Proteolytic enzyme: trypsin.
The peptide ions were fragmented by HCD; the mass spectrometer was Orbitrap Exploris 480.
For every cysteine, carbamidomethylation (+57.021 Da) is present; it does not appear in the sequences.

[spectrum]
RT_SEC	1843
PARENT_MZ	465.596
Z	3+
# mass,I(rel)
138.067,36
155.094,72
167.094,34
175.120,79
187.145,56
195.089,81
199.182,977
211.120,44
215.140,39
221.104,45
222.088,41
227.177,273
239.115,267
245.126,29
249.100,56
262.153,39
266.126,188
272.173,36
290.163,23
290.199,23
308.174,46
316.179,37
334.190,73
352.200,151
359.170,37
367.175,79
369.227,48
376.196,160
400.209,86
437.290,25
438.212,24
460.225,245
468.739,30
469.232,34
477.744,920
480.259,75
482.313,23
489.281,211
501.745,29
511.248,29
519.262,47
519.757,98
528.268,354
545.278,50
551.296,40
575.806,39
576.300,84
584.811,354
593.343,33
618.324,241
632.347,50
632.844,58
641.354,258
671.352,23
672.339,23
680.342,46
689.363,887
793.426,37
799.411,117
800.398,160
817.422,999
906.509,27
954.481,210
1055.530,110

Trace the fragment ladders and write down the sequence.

The precursor ion at m/z 465.596 carries charge 3+, so its neutral mass is 1393.766 Da.

Reading the y ions from the C-terminus, with water plus a proton (19.018) as the start:
y1 175.120: +156.102 = R
y2 262.153: +87.033 = S
y3 376.196: +114.043 = N
y4 489.281: +113.085 = L/I
y5 618.324: +129.043 = E
y6 689.363: +71.039 = A
y7 817.422: +128.059 = Q
y8 954.481: +137.059 = H
y9 1055.530: +101.049 = T
End of the y ladder to MH+: 339.24 = a gap, not read here

b ladder from the N-terminus, baseline proton = 1.007:
b2 227.177: +226.170 = maybe L/I + L/I
b 906.509: +679.332 = a gap, not read here

The complement of y 1055.530 lies 113.07 from b 227.177: L/I

These singly charged ions give only part of the sequence: [226.170]LTHQAELNSR. Leu and Ile weigh the same, so both are written L.

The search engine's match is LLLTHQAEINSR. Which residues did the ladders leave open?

226.170 Da is LL, whose residues add up to 226.168.
Its calculated mass is 1393.768 Da, and the precursor gives 1393.766.

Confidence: 0.99
Marked peaks:
  175.120 y1
  187.145 internal-LT-28
  199.182 a2
  211.120 internal-TH-28
  215.140 internal-LT
  221.104 internal-TH-18
  227.177 b2
  239.115 internal-TH
  245.126 y2-17
  262.153 y2
  266.126 internal-HQ
  334.190 internal-LTH-18
  352.200 internal-LTH
  359.170 y3-17
  367.175 internal-THQ
  376.196 y3
  400.209 y7-18^2
  438.212 internal-THQA
  468.739 y8-18^2
  469.232 y8-17^2
  477.744 y8^2
  480.259 internal-LTHQ
  489.281 y4
  519.262 y9-18^2
  519.757 y9-17^2
  528.268 y9^2
  575.806 y10-18^2
  576.300 y10-17^2
  584.811 y10^2
  618.324 y5
  632.347 y11-18^2
  632.844 y11-17^2
  641.354 y11^2
  671.352 y6-18
  672.339 y6-17
  689.363 y6
  799.411 y7-18
  800.398 y7-17
  817.422 y7
  906.509 b8
  954.481 y8
  1055.530 y9